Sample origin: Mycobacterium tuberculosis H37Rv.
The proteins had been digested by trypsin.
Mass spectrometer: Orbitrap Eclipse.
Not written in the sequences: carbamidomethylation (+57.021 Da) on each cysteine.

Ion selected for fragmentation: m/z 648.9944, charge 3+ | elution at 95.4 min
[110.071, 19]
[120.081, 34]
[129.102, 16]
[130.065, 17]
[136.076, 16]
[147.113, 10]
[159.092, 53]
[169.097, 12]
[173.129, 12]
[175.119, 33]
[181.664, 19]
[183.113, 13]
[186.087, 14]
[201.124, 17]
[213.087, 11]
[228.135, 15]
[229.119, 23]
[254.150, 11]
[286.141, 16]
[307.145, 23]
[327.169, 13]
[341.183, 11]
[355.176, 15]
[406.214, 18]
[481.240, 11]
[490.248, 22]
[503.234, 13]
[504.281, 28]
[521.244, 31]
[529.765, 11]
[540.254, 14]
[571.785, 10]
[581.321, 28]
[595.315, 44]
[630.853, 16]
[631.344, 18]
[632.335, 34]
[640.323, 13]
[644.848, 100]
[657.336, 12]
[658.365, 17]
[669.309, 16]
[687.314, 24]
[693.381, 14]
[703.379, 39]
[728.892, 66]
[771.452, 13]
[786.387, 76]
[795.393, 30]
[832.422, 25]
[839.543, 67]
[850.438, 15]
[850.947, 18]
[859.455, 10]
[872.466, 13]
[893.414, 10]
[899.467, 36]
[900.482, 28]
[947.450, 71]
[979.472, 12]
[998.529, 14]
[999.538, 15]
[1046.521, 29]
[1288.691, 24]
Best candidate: SLHDSFVIVDEAQSLER [firm]
PTMs: none
Elemental formula: C84H133N23O30
Error: +1.3 ppm
Matched intensity: 39%
Backbone bonds with an ion: 11 of 16
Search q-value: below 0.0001
Protein match: Protein PhoH2 (phoH2, O53443)
Residues: 340-356
Order taken from the database: S1-L2, H3-S5, S14-E16
Marked peaks: {"110.071": "imm H", "120.081": "imm F", "173.129": "a2", "175.119": "y1", "183.113": "b2-H2O", "201.124": "b2", "504.281": "y4", "540.254": "b5", "571.785": "y10-NH3 2+", "632.335": "y5", "657.336": "b12 2+", "669.309": "b6-H2O", "687.314": "b6", "703.379": "y6", "786.387": "b7", "795.393": "y14-H2O 2+", "832.422": "y7", "899.467": "b8", "947.450": "y8", "998.529": "b9", "999.538": "b9 iso1", "1046.521": "y9"}